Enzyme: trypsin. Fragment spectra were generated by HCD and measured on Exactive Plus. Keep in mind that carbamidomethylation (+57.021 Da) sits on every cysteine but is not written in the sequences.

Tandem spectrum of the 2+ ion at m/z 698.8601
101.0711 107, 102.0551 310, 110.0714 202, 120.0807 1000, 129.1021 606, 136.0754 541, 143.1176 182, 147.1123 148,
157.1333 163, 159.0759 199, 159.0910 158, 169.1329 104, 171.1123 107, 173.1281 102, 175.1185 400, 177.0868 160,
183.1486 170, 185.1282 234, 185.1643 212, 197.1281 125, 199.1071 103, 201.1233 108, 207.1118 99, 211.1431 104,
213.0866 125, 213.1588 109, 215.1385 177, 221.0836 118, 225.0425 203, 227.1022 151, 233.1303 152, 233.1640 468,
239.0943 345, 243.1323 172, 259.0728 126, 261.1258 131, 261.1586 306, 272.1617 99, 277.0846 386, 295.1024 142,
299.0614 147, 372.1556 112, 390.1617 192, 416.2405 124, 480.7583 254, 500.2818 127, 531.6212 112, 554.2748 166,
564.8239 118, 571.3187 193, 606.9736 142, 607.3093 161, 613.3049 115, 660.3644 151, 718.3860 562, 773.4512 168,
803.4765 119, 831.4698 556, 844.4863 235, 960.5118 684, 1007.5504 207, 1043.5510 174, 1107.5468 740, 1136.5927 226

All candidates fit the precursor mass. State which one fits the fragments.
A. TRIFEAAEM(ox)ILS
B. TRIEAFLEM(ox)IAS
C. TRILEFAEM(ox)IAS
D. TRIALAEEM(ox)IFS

TRIEAFLEM(ox)IAS, candidate B. Count the b and y ions that match: 1 for A, 10 for B, 7 for C and 0 for D.

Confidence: near certain, 99%
Fragment annotation:
- y2 +AS, 177.09
- b4, 500.28
- b5 +A, 571.32
- b6 +F, 718.39
- b7 +L, 831.47
- b7^2+, 416.24
- b8 +E, 960.51
- b8^2+, 480.76
- b9 +M(ox), 1107.55
- b9^2+, 554.27
- y2-H2O, 159.08
- y3-H2O, 272.16
- b9-CH4SO, 1043.55
- a7, 803.48
- imm(E), 102.06
- imm(F), 120.08